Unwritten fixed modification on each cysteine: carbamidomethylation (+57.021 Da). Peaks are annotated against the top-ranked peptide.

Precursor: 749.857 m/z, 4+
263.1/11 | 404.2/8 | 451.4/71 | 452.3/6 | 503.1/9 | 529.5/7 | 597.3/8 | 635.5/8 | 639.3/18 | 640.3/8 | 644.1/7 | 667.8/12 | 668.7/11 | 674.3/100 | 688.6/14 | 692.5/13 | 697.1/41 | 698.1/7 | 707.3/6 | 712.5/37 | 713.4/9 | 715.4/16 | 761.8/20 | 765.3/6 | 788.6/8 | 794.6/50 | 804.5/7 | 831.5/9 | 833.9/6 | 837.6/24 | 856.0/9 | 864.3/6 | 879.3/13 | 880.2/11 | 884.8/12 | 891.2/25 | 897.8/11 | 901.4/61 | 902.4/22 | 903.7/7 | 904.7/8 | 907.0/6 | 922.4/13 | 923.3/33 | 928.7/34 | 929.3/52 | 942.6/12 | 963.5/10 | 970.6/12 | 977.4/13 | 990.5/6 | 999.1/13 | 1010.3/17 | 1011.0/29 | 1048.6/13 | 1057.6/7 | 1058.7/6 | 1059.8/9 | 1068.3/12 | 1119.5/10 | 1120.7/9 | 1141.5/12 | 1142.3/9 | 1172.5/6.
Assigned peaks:
* 263.1 = y2 +PF
* 707.3 = y6
* 804.5 = y7 +P
* 901.4 = y8 +P
* 451.4 = y8++
* 1057.6 = y10 +GV
* 529.5 = y10++
* 1172.5 = y11 +N(deam)
* 897.8 = y16++
* 1010.3 = y18++ +PQ
* 674.3 = y18+++
* 1068.3 = y19++ +D
* 712.5 = y19+++
* 1141.5 = y20++ +F
* 794.6 = y21+++ +V
* 837.6 = y22+++ +E
* 928.7 = y24+++ +NC
* 715.4 = b6
* 977.4 = b8 +FD
* 970.6 = b16++
* 999.1 = b17++ +G
* 1048.6 = b18++ +V
* 902.4 = y8 M+1
Putative peptide: VINCEVFDPQEHENIN(deam)GVPPHLGHPF
Match probability: 90%
Modified residues: deamidation on N16; Monoisotopic mass: 2995.3923 Da; Backbone bonds with an ion: 14 of 25; Protein match: Histidine-rich glycoprotein (HRG, P04196); Stretches of unproven order: V1-I2, N3-C4, P9-Q10, E11-I15, H21-H24, P25-F26

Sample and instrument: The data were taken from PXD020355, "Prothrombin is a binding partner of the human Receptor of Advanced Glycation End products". The sample was sourced from Homo sapiens. The sample: material: plasma; extract: pull-down eluate, SDS-PAGE gel band, trypsin and chymotrypsin in-gel digest; fraction: gel spot 14. Proteins were cut into peptides with chymotrypsin. Spectra were acquired by CID fragmentation; the instrument was LTQ Orbitrap. Fragment tolerance: 0.5 m/z.